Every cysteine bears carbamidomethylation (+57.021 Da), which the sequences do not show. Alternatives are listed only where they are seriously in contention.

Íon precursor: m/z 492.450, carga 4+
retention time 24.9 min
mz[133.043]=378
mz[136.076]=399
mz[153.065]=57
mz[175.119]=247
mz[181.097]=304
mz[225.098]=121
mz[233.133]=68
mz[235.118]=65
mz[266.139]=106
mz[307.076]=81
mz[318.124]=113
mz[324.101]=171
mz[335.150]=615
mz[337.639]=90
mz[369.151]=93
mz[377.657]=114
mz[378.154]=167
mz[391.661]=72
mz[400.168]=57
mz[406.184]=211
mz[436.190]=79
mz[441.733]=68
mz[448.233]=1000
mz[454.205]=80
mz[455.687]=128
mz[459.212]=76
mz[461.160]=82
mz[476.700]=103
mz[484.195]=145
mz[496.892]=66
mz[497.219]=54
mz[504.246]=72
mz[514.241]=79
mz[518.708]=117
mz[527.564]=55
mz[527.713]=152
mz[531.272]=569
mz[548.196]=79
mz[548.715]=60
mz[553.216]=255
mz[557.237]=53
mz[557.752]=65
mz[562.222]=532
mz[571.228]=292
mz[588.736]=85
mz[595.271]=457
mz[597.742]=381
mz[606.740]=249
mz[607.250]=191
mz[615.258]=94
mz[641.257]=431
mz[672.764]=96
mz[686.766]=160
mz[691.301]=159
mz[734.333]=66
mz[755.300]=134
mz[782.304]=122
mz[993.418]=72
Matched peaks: {"133.04": "immonium C(cam)", "136.08": "immonium Y", "175.12": "y1", "225.10": "internal-HS", "235.12": "internal-PH", "318.12": "y2-NH3", "324.10": "b2", "335.15": "y2", "378.15": "y5++", "391.66": "b6++", "448.23": "y3", "455.69": "b7++", "459.21": "internal-HSPH", "461.16": "b3", "484.20": "b8++", "518.71": "b9-H2O++", "527.71": "b9++", "531.27": "y4-CH4SO", "548.20": "b4", "562.22": "b10-H2O++", "571.23": "b10++", "595.27": "y4", "597.74": "b11-H2O++", "606.74": "b11++", "686.77": "b12++", "691.30": "y5-CH4SO", "755.30": "y5", "782.30": "b6"}
Call: YCHSPHQGSSACM[Oxidation]LCR, probability 0.99
Mods: oxidation on M13; Formula: C77H119N27O26S4; Intensity explained: 68%; Cleavages seen: 13 of 15; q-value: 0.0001; Protein: Dickkopf-related protein 2 (Dkk2, Q9QYZ8); Neutral mass: 1965.771 Da; Residues whose order the peaks leave open: Y1-C2, P5-H6

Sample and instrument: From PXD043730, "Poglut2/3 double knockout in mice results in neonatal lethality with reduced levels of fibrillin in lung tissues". Biological source: Mus musculus. Proteins were digested with trypsin. The fragmentation method was HCD, and the measurements were made on Q Exactive.